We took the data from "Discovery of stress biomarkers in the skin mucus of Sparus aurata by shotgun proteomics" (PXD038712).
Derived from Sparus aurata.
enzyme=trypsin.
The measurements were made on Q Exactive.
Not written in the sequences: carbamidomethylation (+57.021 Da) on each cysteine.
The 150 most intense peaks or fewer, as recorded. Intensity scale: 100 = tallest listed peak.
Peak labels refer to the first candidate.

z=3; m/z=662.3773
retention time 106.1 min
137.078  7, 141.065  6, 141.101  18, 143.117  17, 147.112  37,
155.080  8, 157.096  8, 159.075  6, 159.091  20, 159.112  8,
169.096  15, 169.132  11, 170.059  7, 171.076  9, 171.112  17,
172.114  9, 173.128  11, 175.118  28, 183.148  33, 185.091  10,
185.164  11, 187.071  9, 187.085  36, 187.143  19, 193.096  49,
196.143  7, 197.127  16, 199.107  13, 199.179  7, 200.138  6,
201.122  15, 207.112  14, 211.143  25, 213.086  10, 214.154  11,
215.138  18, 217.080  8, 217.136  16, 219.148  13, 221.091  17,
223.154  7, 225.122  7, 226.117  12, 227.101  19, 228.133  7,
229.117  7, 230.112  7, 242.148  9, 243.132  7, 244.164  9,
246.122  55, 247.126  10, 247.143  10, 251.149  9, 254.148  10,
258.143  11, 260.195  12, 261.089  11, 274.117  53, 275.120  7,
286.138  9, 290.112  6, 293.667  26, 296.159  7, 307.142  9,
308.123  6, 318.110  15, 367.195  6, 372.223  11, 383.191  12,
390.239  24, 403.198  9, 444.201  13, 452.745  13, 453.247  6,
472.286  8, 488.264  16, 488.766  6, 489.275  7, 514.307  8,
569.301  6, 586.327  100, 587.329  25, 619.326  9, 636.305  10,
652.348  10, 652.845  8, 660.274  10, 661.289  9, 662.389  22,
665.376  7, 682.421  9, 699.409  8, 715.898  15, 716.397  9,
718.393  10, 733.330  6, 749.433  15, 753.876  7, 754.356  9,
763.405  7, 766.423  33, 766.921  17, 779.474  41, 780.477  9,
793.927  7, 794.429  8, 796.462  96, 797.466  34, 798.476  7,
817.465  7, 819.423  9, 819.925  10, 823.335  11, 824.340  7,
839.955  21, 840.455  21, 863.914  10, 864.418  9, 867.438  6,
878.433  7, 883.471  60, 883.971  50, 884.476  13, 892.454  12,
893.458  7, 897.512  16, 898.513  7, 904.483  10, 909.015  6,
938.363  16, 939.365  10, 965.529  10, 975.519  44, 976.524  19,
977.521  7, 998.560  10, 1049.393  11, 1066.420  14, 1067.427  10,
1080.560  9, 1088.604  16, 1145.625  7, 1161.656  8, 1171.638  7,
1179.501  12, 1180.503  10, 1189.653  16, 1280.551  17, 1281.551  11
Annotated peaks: 175.118 y1 +R | 489.275 y5 | 586.327 y6 +P | 293.667 y6++ | 699.409 y7 +L | 796.462 y8 +P | 897.512 y9 +T | 909.015 y17++ | 169.096 b2 +AP | 383.191 b4 +VD | 749.433 b7 +RPL | 975.519 b9 +PE | 488.264 b9++ | 1088.604 b10 +I | 1189.653 b11 +T | 569.301 y6-NH3 | 1171.638 b11-H2O | 141.101 a2 | 1161.656 a11 | 258.143 GSL internal | 488.766 b9++ isotope | 587.329 y6 isotope | 797.466 y8 isotope | 798.476 y8 2nd isotope | 898.513 y9 isotope | 976.524 b9 isotope | 977.521 b9 2nd isotope
Candidate peptides:
1) APVDRPLPEITPLPGSLGR, very strong, 99%
PTMs: none
Elemental formula: C89H149N25O26
Calculated mass: 1984.1106 Da
Intensity explained: 26%
Taxon: Sparus aurata
Measured neutral mass: 1984.110 Da
Likely co-fragmented peptide: VHSPSGALEECVVTELEK (3+, m/z 661.99): 147.112 y1 | 619.326 y5 | 636.305 b7 | 718.393 y6 | 817.465 y7 | 878.433 b9